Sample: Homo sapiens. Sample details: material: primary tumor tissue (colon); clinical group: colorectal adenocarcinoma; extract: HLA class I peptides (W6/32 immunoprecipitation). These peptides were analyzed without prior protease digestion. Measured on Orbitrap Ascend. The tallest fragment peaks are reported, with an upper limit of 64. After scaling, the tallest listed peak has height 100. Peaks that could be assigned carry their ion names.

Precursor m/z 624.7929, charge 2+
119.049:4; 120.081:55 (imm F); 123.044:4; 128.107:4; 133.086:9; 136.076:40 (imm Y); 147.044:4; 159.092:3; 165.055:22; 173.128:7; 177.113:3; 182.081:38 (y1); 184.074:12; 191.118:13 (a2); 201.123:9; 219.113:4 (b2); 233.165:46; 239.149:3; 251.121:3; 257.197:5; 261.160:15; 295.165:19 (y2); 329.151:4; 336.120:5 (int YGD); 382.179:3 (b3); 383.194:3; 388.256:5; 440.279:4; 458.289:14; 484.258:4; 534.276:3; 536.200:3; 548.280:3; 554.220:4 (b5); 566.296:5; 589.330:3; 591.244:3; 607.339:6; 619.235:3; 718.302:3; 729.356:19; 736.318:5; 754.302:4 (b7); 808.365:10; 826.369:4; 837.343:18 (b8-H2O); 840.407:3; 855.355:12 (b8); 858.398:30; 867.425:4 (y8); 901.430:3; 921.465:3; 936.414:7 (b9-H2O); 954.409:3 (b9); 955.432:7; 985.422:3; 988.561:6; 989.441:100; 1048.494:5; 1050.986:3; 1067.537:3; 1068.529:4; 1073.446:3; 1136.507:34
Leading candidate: AFYGDAETVLY
Match confidence: very high, 99%
Elemental formula: C59H81N11O19
Precursor error: +0.2 ppm
Bond coverage: 7 of 10
Protein: Protein TANC1 (TANC1, Q9C0D5)
Location: 1219-1229
Protein's organism: Homo sapiens
Observed mass: 1247.571 Da
Further peaks fit a co-eluting peptide: IFMEYRLDY, charge 2, m/z 625.30; its peaks: 261.160 = b2, 566.296 = y4, 729.356 = y5, 840.407 = b6, 858.398 = y6, 989.441 = y7, 1136.507 = y8